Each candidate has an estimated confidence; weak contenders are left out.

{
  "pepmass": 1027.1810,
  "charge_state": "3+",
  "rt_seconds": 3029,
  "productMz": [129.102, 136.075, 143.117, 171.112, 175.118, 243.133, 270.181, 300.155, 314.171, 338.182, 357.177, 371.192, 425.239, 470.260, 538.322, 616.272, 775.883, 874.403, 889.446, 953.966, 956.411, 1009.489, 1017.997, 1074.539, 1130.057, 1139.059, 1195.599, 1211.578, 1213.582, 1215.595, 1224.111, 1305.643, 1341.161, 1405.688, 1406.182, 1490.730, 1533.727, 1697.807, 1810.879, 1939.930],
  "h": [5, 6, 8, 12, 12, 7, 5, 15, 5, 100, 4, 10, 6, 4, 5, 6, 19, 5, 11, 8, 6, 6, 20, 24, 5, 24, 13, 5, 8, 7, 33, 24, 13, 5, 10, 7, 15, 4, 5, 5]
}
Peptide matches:
  VGLEAYGLEIQENIPIEVRPNEYDYR, 0.99
Modified residues: none
Molecular formula: C138H211N35O45
Calculated monoisotopic mass: 3078.5298 Da
Intensity explained: 92%
Source protein: Riboflavin biosynthesis protein RibBA (ribBA, A0A2A6EET6)
Protein's organism: Prevotella intermedia
Precursor neutral mass: 3078.521 Da
Residues the ladder does not order: G2-L3, N13-I14, P15-E17, V18-R19, P20-E22, Y23-D24
Explained peaks:
ion	m/z
y1	175.118
y2	338.182
y4	616.272
y7	956.411
y9	1211.578
y12++	775.883
y14++	889.446
y15++	953.966
y16++	1017.997
y17++	1074.539
y18++	1139.059
y19++	1195.599
y20++	1224.111
y21++	1305.643
y22++	1341.161
y23++	1405.688
y25++	1490.730
b3	270.181
b5	470.260
y12-NH3	1533.727
y16-NH3++	1009.489
y18-H2O++	1130.057
y20-NH3++	1215.595
a2	129.102
internal-GL-CO	143.117
internal-GL	171.112
internal-LE	243.133
internal-GLE	300.155
internal-LEA	314.171
internal-ENI	357.177
internal-EIQ	371.192
immonium Y	136.075
y23++ 13C	1406.182

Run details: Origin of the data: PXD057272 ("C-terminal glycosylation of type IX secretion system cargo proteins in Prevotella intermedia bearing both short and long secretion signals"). Source organism: Prevotella intermedia ATCC 25611 = DSM 20706. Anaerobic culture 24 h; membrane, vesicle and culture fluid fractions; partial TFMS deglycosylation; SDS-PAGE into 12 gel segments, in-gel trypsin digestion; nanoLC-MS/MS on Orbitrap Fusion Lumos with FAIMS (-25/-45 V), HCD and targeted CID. Recorded for this sample: strain: ATCC 25611; medium: brain-heart infusion and tryptic soy broth with hemin, vitamin K and cysteine; time: 24 h growth. Proteolysis was carried out with trypsin. MS/MS acquired on Orbitrap Fusion Lumos.